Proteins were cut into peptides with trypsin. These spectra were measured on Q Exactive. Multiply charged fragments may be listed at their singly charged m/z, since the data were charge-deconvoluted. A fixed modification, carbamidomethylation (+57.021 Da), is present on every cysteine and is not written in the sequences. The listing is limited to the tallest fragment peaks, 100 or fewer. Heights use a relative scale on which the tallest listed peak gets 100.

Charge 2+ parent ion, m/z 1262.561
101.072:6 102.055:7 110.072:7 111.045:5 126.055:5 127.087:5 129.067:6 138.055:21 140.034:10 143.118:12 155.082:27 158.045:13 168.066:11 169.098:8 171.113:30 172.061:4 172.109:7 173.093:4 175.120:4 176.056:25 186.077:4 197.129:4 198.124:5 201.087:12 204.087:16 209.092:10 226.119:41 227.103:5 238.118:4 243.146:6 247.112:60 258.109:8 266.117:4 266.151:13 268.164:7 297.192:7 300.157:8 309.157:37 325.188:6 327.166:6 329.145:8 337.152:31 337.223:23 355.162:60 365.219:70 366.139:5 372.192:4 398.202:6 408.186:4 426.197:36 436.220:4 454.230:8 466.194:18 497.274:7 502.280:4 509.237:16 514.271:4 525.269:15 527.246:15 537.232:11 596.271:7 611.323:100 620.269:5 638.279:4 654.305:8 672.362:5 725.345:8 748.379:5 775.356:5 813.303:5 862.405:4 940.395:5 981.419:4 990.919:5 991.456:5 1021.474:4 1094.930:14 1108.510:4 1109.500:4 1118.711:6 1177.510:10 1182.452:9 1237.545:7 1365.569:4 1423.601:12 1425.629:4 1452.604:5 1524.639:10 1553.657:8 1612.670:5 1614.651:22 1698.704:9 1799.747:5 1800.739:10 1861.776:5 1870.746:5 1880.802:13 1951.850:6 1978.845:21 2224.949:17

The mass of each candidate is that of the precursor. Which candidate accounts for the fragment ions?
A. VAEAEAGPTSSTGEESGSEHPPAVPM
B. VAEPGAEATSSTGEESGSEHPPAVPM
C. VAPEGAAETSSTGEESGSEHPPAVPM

B, that is, VAEPGAEATSSTGEESGSEHPPAVPM.

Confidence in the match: 0.99
Peak identities: y6 at 611.323; int. PPAV at 365.219; int. AEPG at 355.162; y2 at 247.112; int. PGA at 226.119; int. PGAEA at 426.197; b2 at 171.113; y23 at 2224.949; b6 at 525.269; int. PGAEAT at 527.246; int. PPA at 266.151; y14 at 1423.601; a2 at 143.118; y18 isotope at 1800.739; y15 at 1524.639; y24 2+ at 1177.510; y17 at 1698.704; b7 at 654.305; b5 at 454.230; int. GAE at 258.109; b8 at 725.345; b3 at 300.157; int. GAEA at 329.145; y12 at 1237.545; Imm-E at 102.055; int. PAV at 268.164; Imm-H at 110.072; a6 at 497.274; y7 at 748.379; y18 at 1799.747; y10 at 1021.474; y11 at 1108.510; b5-H2O at 436.220; y5 at 514.271